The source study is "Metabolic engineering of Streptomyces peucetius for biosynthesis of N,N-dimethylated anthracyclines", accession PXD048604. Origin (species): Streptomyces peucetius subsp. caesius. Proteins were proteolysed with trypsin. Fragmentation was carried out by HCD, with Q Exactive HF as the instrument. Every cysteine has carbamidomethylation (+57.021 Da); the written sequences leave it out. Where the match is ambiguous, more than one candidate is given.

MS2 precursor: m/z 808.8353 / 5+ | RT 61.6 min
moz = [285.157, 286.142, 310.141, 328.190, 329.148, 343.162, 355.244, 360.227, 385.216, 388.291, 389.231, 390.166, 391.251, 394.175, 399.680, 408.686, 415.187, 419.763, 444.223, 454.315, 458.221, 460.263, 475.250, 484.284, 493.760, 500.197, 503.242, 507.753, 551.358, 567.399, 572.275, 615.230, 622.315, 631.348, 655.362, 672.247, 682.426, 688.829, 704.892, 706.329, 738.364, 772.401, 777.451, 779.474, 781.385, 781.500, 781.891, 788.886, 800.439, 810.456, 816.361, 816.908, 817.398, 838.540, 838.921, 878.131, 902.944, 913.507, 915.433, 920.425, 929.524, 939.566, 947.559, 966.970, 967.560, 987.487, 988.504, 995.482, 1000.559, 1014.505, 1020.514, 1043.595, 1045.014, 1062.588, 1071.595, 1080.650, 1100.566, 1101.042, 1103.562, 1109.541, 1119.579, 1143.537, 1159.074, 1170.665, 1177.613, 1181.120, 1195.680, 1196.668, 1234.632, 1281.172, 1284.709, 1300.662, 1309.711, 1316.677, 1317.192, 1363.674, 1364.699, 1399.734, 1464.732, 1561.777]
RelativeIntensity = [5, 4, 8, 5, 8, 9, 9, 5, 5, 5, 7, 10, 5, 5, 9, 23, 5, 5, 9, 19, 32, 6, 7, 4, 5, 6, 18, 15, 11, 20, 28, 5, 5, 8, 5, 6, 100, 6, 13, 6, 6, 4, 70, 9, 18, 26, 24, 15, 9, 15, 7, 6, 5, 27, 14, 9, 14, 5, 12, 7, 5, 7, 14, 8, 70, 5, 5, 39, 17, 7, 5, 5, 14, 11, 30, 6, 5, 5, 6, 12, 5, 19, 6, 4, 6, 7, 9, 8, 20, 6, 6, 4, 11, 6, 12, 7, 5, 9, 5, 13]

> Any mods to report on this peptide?
No, nothing to report.

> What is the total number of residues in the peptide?
Length: 38 residues.

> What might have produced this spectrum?
1. RVVVLDVGELDNVASLGVRPVGYAPTEGDDGIPEYLKK (firm, 99%)

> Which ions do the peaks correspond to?
285.157 is int(NVA) | 286.142 is int(VGE) | 328.190 is int(VLD) | 329.148 is int(DNV) | 343.162 is int(LDN) | 355.244 is b3 | 388.291 is y3 | 389.231 is y6++ | 390.166 is int(PEY) | 391.251 is b7++ | 419.763 is b8++ | 454.315 is b4 | 484.284 is b9++ | 500.197 is int(PTEGD) | 551.358 is y4 | 567.399 is b5 | 615.230 is int(PTEGDD) | 631.348 is int(PEYLK) | 655.362 is b12++ | 682.426 is b6 | 704.892 is b13++ | 777.451 is y6 | 781.385 is y14++ | 781.500 is b7 | 781.891 is y14++ isotope | 816.908 is y15++ | 878.131 is y25+++ | 939.566 is a9 | 947.559 is y8 | 967.560 is b9 | 1062.588 is y9 | 1080.650 is b10 | 1177.613 is y10 | 1181.120 is y22++ | 1195.680 is b11 | 1234.632 is y11 | 1281.172 is y24++ | 1309.711 is b12 | 1316.677 is y25++ | 1363.674 is y12 | 1464.732 is y13 | 1561.777 is y14

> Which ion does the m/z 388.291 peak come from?
mz=388.291; ion=y3; description=the last 3 residues (LKK), charge 1+

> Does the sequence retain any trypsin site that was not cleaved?
Missed cleavage count: 2; located after R1 and K37.

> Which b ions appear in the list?
b3, b4, b5, b6, b7, b8, b9, b10, b11, b12 and b13.

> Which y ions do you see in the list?
y3, y4, y6, y8, y9, y10, y11, y12, y13, y14, y15, y22, y24 and y25.